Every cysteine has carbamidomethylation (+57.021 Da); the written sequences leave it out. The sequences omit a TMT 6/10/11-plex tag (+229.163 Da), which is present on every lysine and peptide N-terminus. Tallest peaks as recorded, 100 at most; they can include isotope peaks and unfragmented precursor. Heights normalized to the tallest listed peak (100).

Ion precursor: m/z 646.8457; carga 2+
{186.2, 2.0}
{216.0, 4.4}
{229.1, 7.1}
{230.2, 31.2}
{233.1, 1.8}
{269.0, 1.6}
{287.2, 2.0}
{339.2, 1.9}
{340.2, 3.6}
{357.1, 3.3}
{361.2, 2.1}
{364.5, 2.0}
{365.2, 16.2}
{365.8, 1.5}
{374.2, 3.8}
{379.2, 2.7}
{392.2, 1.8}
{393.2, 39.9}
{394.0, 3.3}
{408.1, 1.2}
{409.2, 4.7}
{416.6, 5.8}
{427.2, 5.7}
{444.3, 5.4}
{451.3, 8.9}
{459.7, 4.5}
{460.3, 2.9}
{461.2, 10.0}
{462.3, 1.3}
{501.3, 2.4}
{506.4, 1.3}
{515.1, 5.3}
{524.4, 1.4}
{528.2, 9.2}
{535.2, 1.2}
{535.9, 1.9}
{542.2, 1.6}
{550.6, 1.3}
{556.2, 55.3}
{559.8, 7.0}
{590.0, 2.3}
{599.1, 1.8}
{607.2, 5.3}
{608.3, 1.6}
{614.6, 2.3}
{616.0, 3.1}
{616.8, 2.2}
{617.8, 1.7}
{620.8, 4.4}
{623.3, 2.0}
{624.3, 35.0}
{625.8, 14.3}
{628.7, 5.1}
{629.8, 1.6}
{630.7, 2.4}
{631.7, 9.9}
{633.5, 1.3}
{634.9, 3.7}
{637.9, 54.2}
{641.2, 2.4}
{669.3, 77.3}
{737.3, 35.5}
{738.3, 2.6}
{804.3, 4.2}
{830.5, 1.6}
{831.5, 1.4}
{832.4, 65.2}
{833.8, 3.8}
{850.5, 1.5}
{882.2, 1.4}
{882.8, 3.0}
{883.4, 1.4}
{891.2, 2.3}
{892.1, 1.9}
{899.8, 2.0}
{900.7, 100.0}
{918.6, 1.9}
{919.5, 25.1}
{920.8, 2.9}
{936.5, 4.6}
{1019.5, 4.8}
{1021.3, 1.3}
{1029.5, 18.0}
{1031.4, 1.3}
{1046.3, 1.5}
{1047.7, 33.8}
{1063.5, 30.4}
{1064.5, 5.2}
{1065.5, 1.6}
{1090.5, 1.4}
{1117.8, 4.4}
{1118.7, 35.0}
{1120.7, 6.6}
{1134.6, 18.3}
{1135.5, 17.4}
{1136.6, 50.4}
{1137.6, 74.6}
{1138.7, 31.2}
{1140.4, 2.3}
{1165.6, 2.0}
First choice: YYLYSQAR
Estimated confidence: 99%
Modifications: only the fixed ones
Monoisotopic mass: 1291.6764 Da
Observed mass: 1291.677 Da
Order not fixed by the main ion series: A7-R8
Annotation: y2-NH3 (229.1), y3-NH3 (357.1), a1 (365.2), y3 (374.2), b1 (393.2), y4-NH3 (444.3), y4 (461.2), y4 isotope (462.3), a2 (528.2), b2 (556.2), y5-NH3 (607.2), y5-NH3 isotope (608.3), y5 (624.3), parent-H2O^2+ (637.9), b3 (669.3), y6 (737.3), y6 isotope (738.3), b4 (832.4), b5 (919.5), b6-H2O (1029.5), b6 (1047.7)

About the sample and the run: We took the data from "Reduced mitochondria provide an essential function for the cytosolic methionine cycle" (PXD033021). Species: Paratrimastix pyriformis. Experimental condition: material: cells; tmt channels: differential centrifugation subcellular fractions (LOPIT). The digesting enzyme was trypsin. Recorded with CID fragmentation (instrument: Orbitrap Fusion). Expect fragment mass errors of up to 0.5 m/z.